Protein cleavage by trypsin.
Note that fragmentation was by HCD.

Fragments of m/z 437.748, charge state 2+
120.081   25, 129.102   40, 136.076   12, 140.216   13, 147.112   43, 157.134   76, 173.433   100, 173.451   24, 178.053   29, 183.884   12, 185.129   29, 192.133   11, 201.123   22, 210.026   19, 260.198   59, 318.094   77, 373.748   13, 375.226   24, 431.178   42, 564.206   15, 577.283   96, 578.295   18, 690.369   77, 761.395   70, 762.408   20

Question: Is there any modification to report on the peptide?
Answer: No modification to report.

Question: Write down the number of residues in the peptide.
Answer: The peptide has 8 residues.

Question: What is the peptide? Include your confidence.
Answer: LAISDDLK [99%]

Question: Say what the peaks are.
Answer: 147.112 y1, 260.198 y2, 375.226 y3, 577.283 y5, 690.369 y6, 761.395 y7, 185.129 b2, 129.102 y1-H2O, 157.134 a2, 201.123 IS internal, 318.094 SDD internal, 431.178 ISDD internal